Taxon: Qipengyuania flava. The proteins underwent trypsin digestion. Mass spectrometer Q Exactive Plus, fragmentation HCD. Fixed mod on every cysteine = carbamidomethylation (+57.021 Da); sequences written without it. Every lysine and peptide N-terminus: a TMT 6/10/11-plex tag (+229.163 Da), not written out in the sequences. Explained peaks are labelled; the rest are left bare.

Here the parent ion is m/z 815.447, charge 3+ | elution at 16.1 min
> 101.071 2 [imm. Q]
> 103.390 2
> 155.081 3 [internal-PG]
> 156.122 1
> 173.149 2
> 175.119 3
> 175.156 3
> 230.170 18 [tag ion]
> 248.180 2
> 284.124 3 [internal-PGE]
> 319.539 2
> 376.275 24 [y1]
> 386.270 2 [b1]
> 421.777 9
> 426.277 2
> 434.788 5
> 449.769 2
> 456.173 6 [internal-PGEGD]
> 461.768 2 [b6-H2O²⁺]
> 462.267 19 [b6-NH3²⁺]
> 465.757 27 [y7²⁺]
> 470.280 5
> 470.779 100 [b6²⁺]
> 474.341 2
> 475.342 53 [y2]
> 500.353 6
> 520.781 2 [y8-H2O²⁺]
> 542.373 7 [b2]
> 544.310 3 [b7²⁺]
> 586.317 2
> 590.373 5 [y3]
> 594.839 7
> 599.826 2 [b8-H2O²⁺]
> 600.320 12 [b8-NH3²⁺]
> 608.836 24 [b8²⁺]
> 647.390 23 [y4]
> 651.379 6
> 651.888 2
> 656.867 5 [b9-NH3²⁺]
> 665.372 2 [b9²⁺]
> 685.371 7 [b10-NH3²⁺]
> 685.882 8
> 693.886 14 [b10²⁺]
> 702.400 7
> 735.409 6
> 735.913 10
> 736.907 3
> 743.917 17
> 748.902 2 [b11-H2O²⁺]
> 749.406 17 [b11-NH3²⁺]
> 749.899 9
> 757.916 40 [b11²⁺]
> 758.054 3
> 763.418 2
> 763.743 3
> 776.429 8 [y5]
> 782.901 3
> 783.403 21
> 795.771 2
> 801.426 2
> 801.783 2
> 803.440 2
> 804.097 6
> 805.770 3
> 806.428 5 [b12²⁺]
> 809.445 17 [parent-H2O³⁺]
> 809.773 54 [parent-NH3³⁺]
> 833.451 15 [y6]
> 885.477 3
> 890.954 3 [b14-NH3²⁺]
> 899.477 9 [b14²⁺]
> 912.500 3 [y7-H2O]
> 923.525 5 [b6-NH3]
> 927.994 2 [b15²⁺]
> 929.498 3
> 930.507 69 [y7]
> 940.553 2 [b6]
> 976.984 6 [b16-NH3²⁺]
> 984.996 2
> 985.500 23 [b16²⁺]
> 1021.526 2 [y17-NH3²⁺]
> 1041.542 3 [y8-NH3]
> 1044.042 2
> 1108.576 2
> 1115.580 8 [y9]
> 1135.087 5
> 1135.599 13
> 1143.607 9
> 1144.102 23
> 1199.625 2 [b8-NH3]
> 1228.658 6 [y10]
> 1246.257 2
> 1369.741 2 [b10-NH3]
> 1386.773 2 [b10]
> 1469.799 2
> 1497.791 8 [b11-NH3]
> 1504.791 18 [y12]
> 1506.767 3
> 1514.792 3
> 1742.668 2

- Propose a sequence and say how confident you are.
    RRPVSDFELGQPGEGDVK | confident, 99%

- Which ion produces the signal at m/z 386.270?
  m/z: 386.270 | Ion: b1 | Description: the first residue (R), charge 1+

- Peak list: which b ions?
  b1, b2, b6, b7, b8, b9, b10, b11, b12, b14, b15 and b16.

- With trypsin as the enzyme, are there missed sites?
  1 found, after R1.

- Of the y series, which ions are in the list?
  y1, y2, y3, y4, y5, y6, y7, y9, y10 and y12.